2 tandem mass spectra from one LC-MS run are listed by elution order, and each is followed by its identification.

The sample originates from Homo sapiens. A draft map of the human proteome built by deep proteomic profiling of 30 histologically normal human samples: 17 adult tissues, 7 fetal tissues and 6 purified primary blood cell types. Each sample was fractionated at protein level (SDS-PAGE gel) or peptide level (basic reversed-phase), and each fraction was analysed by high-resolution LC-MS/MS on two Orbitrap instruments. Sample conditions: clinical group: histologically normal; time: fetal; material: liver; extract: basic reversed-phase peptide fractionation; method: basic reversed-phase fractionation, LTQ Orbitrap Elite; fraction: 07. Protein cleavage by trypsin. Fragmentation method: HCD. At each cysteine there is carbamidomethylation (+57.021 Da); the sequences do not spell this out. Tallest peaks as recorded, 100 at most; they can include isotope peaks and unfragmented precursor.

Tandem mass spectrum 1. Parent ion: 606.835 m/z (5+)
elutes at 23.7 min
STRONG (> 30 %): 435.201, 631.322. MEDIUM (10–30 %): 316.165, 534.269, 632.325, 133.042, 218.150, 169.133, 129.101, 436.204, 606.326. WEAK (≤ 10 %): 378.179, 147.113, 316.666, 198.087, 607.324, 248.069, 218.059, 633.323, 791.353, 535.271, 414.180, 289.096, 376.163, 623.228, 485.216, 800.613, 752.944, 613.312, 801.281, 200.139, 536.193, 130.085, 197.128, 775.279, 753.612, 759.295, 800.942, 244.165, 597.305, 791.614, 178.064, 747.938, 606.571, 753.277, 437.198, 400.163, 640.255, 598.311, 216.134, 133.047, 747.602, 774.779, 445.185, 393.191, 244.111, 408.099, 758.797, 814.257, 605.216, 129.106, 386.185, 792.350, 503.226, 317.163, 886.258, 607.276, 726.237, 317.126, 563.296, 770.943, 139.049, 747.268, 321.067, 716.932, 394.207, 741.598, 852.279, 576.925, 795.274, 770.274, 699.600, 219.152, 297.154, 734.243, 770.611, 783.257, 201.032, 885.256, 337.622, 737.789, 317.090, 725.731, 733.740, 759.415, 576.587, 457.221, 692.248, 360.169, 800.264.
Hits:
1. [Acetyl]-CKECKCTSCKKCCCSCCPVGCAK, probability 0.90
Modifications: acetylation on the N-terminus | Explained intensity: 73% | Species: Homo sapiens | Observed mass: 3029.139 Da | Stretches of unproven order: C1-C16
Peak annotations: y1-H2O = 129.10, y1-NH3 = 130.09, Imm-C(cam) = 133.04, y1 = 147.11, internal-PV-CO = 169.13, internal-PV = 197.13, y2-H2O = 200.14, internal-GC = 218.06, y2 = 218.15, y2 13C = 219.15, internal-SC = 248.07, internal-GCA = 289.10, y6++ = 316.17, y6++ 13C = 316.67, internal-VGC = 317.13, internal-CC = 321.07, y3-H2O = 360.17, internal-SCK = 376.16, y3 = 378.18, internal-CCS = 408.10, internal-CPVG = 414.18, y4 = 435.20, y4 13C = 436.20, internal-PVGCA = 485.22, y5 = 534.27, y5 13C = 535.27, y6 = 631.32, y6 13C = 632.33, y6 13C2 = 633.32, b16+++ = 747.27, b16+++ 13C = 747.60, b16+++ 13C2 = 747.94, y7 = 791.35, y7 13C = 792.35, b17+++ = 800.61, b17+++ 13C = 800.94, b17+++ 13C2 = 801.28

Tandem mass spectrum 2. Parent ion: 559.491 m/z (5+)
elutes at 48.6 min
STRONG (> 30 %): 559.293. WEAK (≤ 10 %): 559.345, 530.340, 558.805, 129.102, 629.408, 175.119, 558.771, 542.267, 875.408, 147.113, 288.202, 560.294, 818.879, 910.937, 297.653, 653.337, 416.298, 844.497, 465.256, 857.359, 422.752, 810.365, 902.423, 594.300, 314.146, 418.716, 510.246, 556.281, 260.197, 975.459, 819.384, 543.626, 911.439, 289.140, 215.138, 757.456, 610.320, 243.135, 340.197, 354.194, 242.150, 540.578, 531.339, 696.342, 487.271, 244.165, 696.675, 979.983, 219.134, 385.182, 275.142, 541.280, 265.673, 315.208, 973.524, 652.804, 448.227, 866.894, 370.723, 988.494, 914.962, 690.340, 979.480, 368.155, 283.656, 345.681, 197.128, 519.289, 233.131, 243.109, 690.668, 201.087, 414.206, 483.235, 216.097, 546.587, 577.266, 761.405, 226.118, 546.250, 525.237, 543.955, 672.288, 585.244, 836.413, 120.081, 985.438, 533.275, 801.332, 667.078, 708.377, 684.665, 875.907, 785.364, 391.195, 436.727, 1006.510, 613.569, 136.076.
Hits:
1. KAQHELEEAEERADIAESQVNKLR, probability 0.99
Modifications: none | Explained intensity: 19% | Species: Homo sapiens | Observed mass: 2792.419 Da | Stretches of unproven order: K1-H4, A9-E10, E11-D14, I15-A16
Peak annotations: y1 = 175.12, internal-EA = 201.09, internal-EL-CO = 215.14, internal-SQ = 216.10, b4++ = 233.13, internal-EL = 243.14, y4++ = 265.67, y2 = 288.20, b5-NH3++ = 289.14, b5++ = 297.65, y5++ = 315.21, b6-NH3++ = 345.68, b6++ = 354.19, y6-NH3++ = 370.72, y3 = 416.30, b7++ = 418.72, y7++ = 422.75, b4-NH3 = 448.23, b4 = 465.26, b8++ = 483.24, y8++ = 487.27, b9-NH3++ = 510.25, y4 = 530.34, y4 13C = 531.34, y14+++ = 543.63, y14+++ 13C = 543.96, b14+++ = 546.25, b14+++ 13C = 546.59, b5-NH3 = 577.27, b5 = 594.30, y16+++ = 610.32, y5 = 629.41, y17+++ = 653.34, y18+++ = 696.34, y18+++ 13C = 696.68, y6 = 757.46, b14-NH3++ = 810.37, b14++ = 818.88, b14++ 13C = 819.38, b7 = 836.41, y7 = 844.50, b16-NH3++ = 902.42, b16++ = 910.94, b16++ 13C = 911.44, b17++ = 975.46